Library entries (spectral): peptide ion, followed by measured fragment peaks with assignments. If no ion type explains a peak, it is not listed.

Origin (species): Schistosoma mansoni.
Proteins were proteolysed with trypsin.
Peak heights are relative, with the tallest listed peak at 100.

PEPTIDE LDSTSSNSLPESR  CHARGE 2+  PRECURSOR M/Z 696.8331
102.055:12.9 (imm. E)
112.087:10.6 (imm. R-NH3)
175.119:75.0 (y1)
201.124:52.6 (a2)
229.117:41.4 (b2)
262.151:46.3 (y2)
298.140:12.2 (b3-H2O)
471.219:21.5 (y4-NH3)
488.246:100.0 (y4)
601.332:14.0 (y5)
688.365:27.1 (y6)
802.398:12.7 (y7)
889.436:48.0 (y8)
976.469:56.2 (y9)
1077.508:17.1 (y10)
1164.528:12.1 (y11)
ID confidence: very strong

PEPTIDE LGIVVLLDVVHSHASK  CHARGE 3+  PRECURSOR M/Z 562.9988
129.102:25.0 (y1-H2O)
143.118:31.1 (a2)
171.113:42.3 (b2)
270.181:35.5 (internal GIV)
284.196:60.6 (b3)
342.202:36.3 (internal LLD)
529.266:30.2 (y5)
666.329:67.8 (y6)
765.398:51.4 (y7)
864.469:34.5 (y8)
979.491:100.0 (y9)
1092.578:98.6 (y10)
1205.665:64.4 (y11)
1304.729:23.3 (y12)
ID confidence: very strong